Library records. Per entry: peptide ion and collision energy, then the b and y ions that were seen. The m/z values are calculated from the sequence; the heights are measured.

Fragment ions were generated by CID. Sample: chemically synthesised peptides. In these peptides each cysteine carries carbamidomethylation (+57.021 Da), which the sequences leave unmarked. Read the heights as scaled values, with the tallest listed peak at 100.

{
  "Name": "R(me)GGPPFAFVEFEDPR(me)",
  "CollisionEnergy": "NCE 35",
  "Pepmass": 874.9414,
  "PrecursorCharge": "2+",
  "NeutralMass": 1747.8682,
  "mz": [286.187, 677.325, 844.446, 1072.557, 1348.668, 1463.695, 1464.716],
  "rel_int": [32, 1, 2, 2, 2, 100, 40],
  "ion": ["y2", "y5", "b8", "b10", "b12", "b13", "y12"]
}

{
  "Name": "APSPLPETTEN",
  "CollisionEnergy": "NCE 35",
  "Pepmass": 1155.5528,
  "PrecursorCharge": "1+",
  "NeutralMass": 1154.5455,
  "mz": [464.199, 466.266, 593.241, 690.294, 692.361, 793.409, 803.378, 894.457, 900.431, 987.463, 1023.499, 1084.516],
  "rel_int": [3, 5, 1, 100, 13, 8, 5, 8, 65, 37, 24, 8],
  "ion": ["y4", "b5", "y5", "y6", "b7", "b8", "y7", "b9", "y8", "y9", "b10", "y10"]
}

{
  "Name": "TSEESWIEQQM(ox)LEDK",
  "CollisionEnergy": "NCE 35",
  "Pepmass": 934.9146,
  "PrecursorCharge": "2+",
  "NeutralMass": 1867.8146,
  "mz": [391.182, 447.172, 504.266, 534.204, 575.276, 651.302, 668.316, 711.832, 720.284, 776.353, 779.360, 833.368, 840.875, 884.391, 907.419, 962.410, 1036.462, 1090.469, 1149.546, 1218.527, 1335.625, 1365.563, 1422.657, 1478.647, 1551.700, 1607.689, 1722.716],
  "rel_int": [7, 5, 12, 4, 1, 21, 3, 1, 12, 3, 25, 23, 9, 2, 35, 8, 100, 10, 56, 11, 27, 10, 21, 12, 4, 15, 6],
  "ion": ["y3", "b4", "y4", "b5", "y9 2+", "y5", "y10 2+", "y11 2+", "b6", "y12 2+", "y6", "b7", "y13 2+", "y14 2+", "y7", "b8", "y8", "b9", "y9", "b10", "y10", "b11", "y11", "b12", "y12", "b13", "b14"]
}

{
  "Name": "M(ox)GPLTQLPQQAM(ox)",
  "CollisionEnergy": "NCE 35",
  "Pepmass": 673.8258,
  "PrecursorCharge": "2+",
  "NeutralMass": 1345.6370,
  "mz": [237.090, 302.117, 365.149, 415.201, 493.208, 516.249, 590.260, 644.307, 703.344, 757.391, 831.403, 932.451, 982.503, 1110.561, 1181.598],
  "rel_int": [3, 1, 2, 8, 1, 4, 100, 16, 21, 76, 6, 19, 5, 8, 15],
  "ion": ["y2", "b3", "y3", "b4", "y4", "b5", "y5", "b6", "y6", "b7", "y7", "y8", "b9", "b10", "b11"]
}

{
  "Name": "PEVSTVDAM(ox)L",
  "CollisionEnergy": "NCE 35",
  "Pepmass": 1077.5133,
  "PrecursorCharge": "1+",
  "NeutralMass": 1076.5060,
  "mz": [326.171, 413.203, 465.201, 514.251, 564.270, 613.319, 665.317, 728.346, 752.349, 799.383, 946.419],
  "rel_int": [10, 2, 3, 12, 6, 19, 2, 100, 1, 58, 67],
  "ion": ["b3", "b4", "y4", "b5", "y5", "b6", "y6", "b7", "y7", "b8", "b9"]
}

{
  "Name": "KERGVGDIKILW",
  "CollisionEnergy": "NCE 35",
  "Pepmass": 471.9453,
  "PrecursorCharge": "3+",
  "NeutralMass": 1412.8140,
  "mz": [205.097, 285.672, 314.182, 318.181, 336.726, 371.696, 394.239, 414.246, 422.750, 428.238, 431.265, 492.285, 548.827, 559.360, 570.336, 578.846, 605.369, 643.367, 672.444, 742.384, 787.471, 844.493, 855.468],
  "rel_int": [43, 2, 3, 20, 2, 16, 13, 2, 1, 7, 2, 10, 28, 11, 2, 7, 100, 39, 12, 5, 2, 3, 6],
  "ion": ["y1", "b5 2+", "b6 2+", "y2", "y5 2+", "b7 2+", "y6 2+", "b3", "y7 2+", "b8 2+", "y3", "b9 2+", "b10 2+", "y4", "b5", "y10 2+", "b11 2+", "y11 2+", "y5", "b7", "y6", "y7", "b8"]
}

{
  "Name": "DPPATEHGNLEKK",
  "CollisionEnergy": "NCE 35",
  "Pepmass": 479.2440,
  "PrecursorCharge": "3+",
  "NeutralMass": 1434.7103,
  "mz": [213.087, 275.208, 403.177, 528.278, 563.796, 581.262, 612.323],
  "rel_int": [6, 2, 2, 2, 5, 3, 100],
  "ion": ["b2", "y2", "b8 2+", "y9 2+", "y10 2+", "b11 2+", "y11 2+"]
}

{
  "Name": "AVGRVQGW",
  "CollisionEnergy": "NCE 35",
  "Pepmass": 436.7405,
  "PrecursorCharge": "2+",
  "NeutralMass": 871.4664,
  "mz": [171.113, 205.097, 228.134, 262.119, 334.696, 351.688, 384.235, 390.177, 401.222, 483.304, 489.246, 611.362, 645.347, 668.384, 702.368],
  "rel_int": [21, 19, 3, 46, 3, 2, 8, 9, 12, 16, 4, 66, 3, 25, 100],
  "ion": ["b2", "y1", "b3", "y2", "b7 2+", "y6 2+", "b4", "y3", "y7 2+", "b5", "y4", "b6", "y5", "b7", "y6"]
}

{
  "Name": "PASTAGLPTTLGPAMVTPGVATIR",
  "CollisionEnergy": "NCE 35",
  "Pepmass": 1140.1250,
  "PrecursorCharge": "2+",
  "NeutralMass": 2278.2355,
  "mz": [460.288, 485.235, 598.320, 616.378, 695.372, 713.430, 792.943, 796.420, 814.478, 841.469, 897.468, 913.547, 926.522, 1010.552, 1012.564, 1044.587, 1056.080, 1067.573, 1091.599, 1115.624, 1212.677, 1269.698, 1366.703, 1382.782, 1465.772, 1483.830, 1566.820, 1584.878, 1663.872, 1681.931, 1795.015, 1819.962, 1852.036, 1890.999],
  "rel_int": [2, 1, 8, 2, 2, 30, 2, 4, 34, 6, 4, 8, 1, 11, 2, 7, 5, 11, 6, 1, 26, 53, 7, 14, 21, 7, 15, 2, 4, 100, 2, 3, 6, 1],
  "ion": ["y4", "b6", "b7", "y6", "b8", "y7", "y16 2+", "b9", "y8", "y17 2+", "b10", "y9", "y19 2+", "b11", "y21 2+", "y10", "y22 2+", "b12", "y23 2+", "y11", "y12", "y13", "b15", "y14", "b16", "y15", "b17", "y16", "b18", "y17", "y18", "b20", "y19", "b21"]
}

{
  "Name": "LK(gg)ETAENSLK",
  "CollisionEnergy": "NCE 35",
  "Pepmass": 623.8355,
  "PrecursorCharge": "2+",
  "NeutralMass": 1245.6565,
  "mz": [260.197, 347.229, 356.229, 381.703, 461.272, 485.272, 494.241, 550.783, 567.293, 586.320, 590.314, 657.357, 661.352, 762.399, 786.399, 891.442, 900.442, 987.474, 1100.558, 1133.580],
  "rel_int": [2, 3, 18, 2, 10, 21, 2, 1, 44, 5, 8, 4, 11, 35, 5, 100, 2, 3, 6, 1],
  "ion": ["y2", "y3", "b2", "y7 2+", "y4", "b3", "b8 2+", "b9 2+", "y9 2+", "b4", "y5", "b5", "y6", "y7", "b6", "y8", "b7", "b8", "b9", "y9"]
}

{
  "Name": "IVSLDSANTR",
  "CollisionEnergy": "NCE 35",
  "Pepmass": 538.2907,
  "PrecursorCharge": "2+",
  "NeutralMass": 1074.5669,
  "mz": [175.119, 213.160, 276.167, 300.192, 390.210, 413.276, 432.215, 461.247, 481.749, 528.303, 548.279, 615.335, 663.306, 686.372, 776.390, 800.415, 901.463],
  "rel_int": [2, 5, 9, 65, 27, 37, 4, 22, 9, 21, 33, 22, 100, 8, 99, 7, 4],
  "ion": ["y1", "b2", "y2", "b3", "y3", "b4", "y8 2+", "y4", "y9 2+", "b5", "y5", "b6", "y6", "b7", "y7", "b8", "b9"]
}

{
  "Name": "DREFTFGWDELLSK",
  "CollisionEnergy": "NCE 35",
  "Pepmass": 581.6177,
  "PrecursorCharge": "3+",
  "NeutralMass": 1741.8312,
  "mz": [234.145, 272.135, 325.151, 347.229, 352.695, 398.685, 401.178, 427.196, 445.735, 460.313, 474.245, 520.235, 548.246, 589.356, 598.303, 642.270, 649.294, 671.838, 698.812, 704.383, 736.359, 755.354, 796.362, 798.870, 853.384, 890.462, 947.483, 1039.463, 1094.552],
  "rel_int": [26, 1, 5, 17, 5, 13, 1, 33, 37, 17, 62, 61, 38, 24, 5, 19, 34, 3, 34, 100, 5, 93, 48, 23, 35, 32, 34, 2, 3],
  "ion": ["y2", "b2", "b5 2+", "y3", "y6 2+", "b6 2+", "b3", "b7 2+", "y7 2+", "y4", "y8 2+", "b8 2+", "b4", "y5", "y10 2+", "b10 2+", "b5", "y11 2+", "b11 2+", "y6", "y12 2+", "b12 2+", "b6", "b13 2+", "b7", "y7", "y8", "b8", "y9"]
}

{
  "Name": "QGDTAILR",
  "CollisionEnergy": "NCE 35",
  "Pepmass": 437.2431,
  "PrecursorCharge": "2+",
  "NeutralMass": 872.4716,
  "mz": [175.119, 288.203, 401.287, 402.162, 472.324, 473.199, 573.372],
  "rel_int": [23, 100, 77, 15, 38, 8, 15],
  "ion": ["y1", "y2", "y3", "b4", "y4", "b5", "y5"]
}

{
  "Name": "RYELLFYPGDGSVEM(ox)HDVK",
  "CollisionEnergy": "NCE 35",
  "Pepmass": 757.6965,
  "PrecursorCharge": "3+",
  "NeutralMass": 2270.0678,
  "mz": [246.181, 361.208, 411.729, 437.210, 449.214, 480.726, 493.261, 498.267, 509.237, 562.298, 566.751, 570.298, 595.261, 627.811, 643.788, 645.302, 656.322, 675.382, 725.319, 749.372, 774.345, 798.854, 822.451, 855.396, 873.413, 887.411, 911.938, 955.941, 960.445, 985.514, 1013.454, 1017.467, 1057.991, 1062.988, 1132.494, 1139.588, 1189.515, 1254.615, 1286.568, 1398.669, 1449.631, 1497.737],
  "rel_int": [13, 2, 1, 2, 2, 3, 3, 4, 17, 5, 3, 2, 2, 2, 99, 28, 1, 20, 24, 5, 15, 1, 60, 1, 8, 2, 2, 5, 6, 100, 65, 11, 1, 17, 4, 2, 6, 13, 28, 2, 2, 1],
  "ion": ["y2", "y3", "b6 2+", "y7 2+", "b3", "y8 2+", "b7 2+", "y4", "y9 2+", "b4", "y10 2+", "b9 2+", "y11 2+", "b10 2+", "y12 2+", "y5", "b11 2+", "b5", "y13 2+", "b13 2+", "y6", "y14 2+", "b6", "y15 2+", "y7", "b15 2+", "y16 2+", "b16 2+", "y8", "b7", "b17 2+", "y9", "y18 2+", "b18 2+", "y10", "b9", "y11", "b10", "y12", "b12", "y13", "b13"]
}